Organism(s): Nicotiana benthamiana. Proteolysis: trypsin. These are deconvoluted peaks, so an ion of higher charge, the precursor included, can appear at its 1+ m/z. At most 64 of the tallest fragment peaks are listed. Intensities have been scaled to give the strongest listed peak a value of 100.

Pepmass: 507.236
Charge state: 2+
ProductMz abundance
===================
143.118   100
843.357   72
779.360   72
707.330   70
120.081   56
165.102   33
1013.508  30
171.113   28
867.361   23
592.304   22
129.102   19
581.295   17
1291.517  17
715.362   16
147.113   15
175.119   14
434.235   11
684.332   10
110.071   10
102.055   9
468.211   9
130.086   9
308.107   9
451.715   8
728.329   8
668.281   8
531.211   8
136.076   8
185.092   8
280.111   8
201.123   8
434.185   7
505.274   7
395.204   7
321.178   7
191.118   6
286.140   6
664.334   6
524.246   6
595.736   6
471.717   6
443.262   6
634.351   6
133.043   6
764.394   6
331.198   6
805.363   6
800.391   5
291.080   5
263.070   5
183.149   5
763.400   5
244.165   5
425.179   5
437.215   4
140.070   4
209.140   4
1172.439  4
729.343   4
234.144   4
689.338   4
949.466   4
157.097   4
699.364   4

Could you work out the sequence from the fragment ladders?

The precursor appears at m/z 507.236 with charge 2+; its neutral mass is 1012.457 Da.

y ions: C-terminus first, starting mass water plus a proton (19.018):
y1 147.113: +128.095 = K
y2 234.144: +87.031 = S
y3 321.178: +87.034 = S
y4 468.211: +147.033 = M(+15.99)
y5 581.295: +113.084 = L/I
y6 728.329: +147.034 = M(+15.99)
y7 843.357: +115.028 = D
From the last y ion to the whole peptide (MH+): 170.11 = possibly A + V, or G + L/I (order not shown)

Here is the b series, read from the N-terminus and starting from a proton (1.007):
b2 171.113: +170.106 = possibly A + V, or G + L/I (order not shown)
b3 286.140: +115.027 = D
b ion 867.361: +581.221 = a gap (residues unknown)
End of the b ladder to MH+ - H2O: 128.09 = K

From these steps alone: {170.106}DM(+15.99)LM(+15.99)SSK. I and L are not distinguished.

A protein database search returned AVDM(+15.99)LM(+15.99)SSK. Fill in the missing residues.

170.106 = AV (calculated 170.106)
Peptide mass: 1012.457 Da (calculated).

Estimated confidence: 99%
Peaks accounted for: 129.102: y1-H2O; 130.086: y1-NH3; 143.118: a2; 147.113: y1; 171.113: b2; 234.144: y2; 286.140: b3; 321.178: y3; 468.211: y4; 471.717: y8++; 581.295: y5; 664.334: y6-CH4SO; 728.329: y6; 779.360: y7-CH4SO; 843.357: y7; 867.361: b8